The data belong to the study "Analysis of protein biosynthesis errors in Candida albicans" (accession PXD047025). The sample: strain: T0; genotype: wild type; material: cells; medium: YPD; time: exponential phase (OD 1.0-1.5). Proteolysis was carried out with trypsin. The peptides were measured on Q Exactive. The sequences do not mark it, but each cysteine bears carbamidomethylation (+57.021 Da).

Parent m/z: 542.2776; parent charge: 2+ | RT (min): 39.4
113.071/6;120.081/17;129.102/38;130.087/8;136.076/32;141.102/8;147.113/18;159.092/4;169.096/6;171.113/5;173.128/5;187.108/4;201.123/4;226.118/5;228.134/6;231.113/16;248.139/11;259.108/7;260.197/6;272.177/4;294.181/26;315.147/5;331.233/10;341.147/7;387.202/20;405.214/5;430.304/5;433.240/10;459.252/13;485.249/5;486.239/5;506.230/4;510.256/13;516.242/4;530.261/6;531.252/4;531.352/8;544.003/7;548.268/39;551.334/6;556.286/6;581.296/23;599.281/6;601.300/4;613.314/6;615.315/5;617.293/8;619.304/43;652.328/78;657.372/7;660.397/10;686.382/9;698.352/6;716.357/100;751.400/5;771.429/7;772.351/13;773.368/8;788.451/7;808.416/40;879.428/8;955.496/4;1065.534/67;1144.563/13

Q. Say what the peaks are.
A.
y1 +K	147.113
y2 +F	294.181
y4 +SE	510.256
y5 +A	581.296
y6 +A	652.328
y7 +V	751.400
y8 +G	808.416
y9 +F	955.496
y1-18	129.102
y1-17	130.087
y3-18	405.214
b2-17	259.108
b3-18	315.147
b5-18	485.249
b5-17	486.239
b6-18	556.286
b8-18	772.351
a2	248.139
internal-GVA	228.134
imm. F	120.081

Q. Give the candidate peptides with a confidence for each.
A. QFGVAASEFK
Posterior probability: 0.99
Close rivals: none in contention

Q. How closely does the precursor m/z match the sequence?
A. The calculated m/z equals 542.2771; accordingly, the error equals +0.9 ppm.

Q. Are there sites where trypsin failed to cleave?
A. Missed sites: 0.